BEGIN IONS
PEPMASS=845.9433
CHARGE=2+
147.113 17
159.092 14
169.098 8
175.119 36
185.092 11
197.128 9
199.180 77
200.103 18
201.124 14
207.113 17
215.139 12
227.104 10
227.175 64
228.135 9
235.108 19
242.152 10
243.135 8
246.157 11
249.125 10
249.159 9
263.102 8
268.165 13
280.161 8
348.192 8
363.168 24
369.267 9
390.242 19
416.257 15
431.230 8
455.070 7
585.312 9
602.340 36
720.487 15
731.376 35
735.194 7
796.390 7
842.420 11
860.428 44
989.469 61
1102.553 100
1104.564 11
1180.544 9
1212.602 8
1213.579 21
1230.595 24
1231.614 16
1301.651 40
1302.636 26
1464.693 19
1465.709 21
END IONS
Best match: LLYAQLEEEWGLAR
Match confidence: 99%
Chemical formula: C78H119N19O23; Precursor mass error: -0.3 ppm; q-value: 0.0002; From protein: Pre-mRNA-splicing factor SYF1 (XAB2, Q9HCS7); Taxon: Homo sapiens; Peptide ends: one end was not made by the enzyme
Matched peaks: 159.092 = imm W | 175.119 = y1 | 199.180 = a2 | 200.103 = int(AQ) | 207.113 = int(YA-CO) | 215.139 = int(LE-CO) | 227.175 = b2 | 235.108 = int(YA) | 242.152 = int(QL) | 243.135 = int(LE) | 246.157 = y2 | 348.192 = int(LYA) | 363.168 = int(YAQ) | 390.242 = b3 | 416.257 = y4 | 585.312 = y5-NH3 | 602.340 = y5 | 731.376 = y6 | 842.420 = y7-H2O | 860.428 = y7 | 989.469 = y8 | 1102.553 = y9 | 1212.602 = y10-H2O | 1213.579 = y10-NH3 | 1230.595 = y10 | 1301.651 = y11 | 1464.693 = y12 | 1465.709 = y12 M+1

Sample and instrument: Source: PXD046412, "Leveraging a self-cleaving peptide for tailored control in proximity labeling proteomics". Sampled organism(s): Homo sapiens. Experimental condition: material: cells; extract: streptavidin pull-down of biotinylated proteins. For digestion, trypsin was used. The instrument used was Q Exactive HF. The software merged each recognised isotope cluster into one peak at charge 1.